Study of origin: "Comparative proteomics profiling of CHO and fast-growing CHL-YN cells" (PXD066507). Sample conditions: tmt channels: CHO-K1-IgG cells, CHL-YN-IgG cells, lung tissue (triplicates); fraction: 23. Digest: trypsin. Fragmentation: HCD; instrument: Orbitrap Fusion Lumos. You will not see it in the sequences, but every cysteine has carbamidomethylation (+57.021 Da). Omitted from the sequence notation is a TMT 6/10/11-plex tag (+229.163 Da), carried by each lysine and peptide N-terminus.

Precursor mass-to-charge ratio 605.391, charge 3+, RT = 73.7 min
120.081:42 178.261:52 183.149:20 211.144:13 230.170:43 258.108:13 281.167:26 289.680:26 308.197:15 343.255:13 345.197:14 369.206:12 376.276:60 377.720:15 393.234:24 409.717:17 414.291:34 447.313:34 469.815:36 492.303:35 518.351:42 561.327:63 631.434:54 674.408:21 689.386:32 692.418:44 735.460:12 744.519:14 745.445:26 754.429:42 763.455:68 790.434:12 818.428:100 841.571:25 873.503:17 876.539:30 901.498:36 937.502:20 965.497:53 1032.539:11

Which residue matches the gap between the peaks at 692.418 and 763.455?
That is a gap of 71.037, so it matches alanine (A) (residue mass 71.037).

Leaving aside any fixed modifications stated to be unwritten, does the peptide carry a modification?
No reportable modification.

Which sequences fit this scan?
YVISAIPPILAAK
Match probability: 0.99

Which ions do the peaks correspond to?
y1 = 376.276 | y2 = 447.313 | y3 = 518.351 | y4 = 631.434 | y5 = 744.519 | y6 = 841.571 | y7++ = 469.815 | b1 = 393.234 | b2 = 492.303 | b4 = 692.418 | b5 = 763.455 | b6 = 876.539 | b4-H2O = 674.408 | b5-H2O = 745.445 | a5 = 735.460 | IP-CO internal = 183.149 | IP internal = 211.144 | IPP internal = 308.197 | whole tag = 230.170

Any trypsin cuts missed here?
Count: 0.

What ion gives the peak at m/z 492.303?
What appears at m/z 492.303 is b2, namely the first 2 residues (YV), charge 1+.

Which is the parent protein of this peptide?
Amine oxidase (LOC100760815, A0A9J7GLQ8), residues 644 to 656; number of other genes with the same peptide: 2.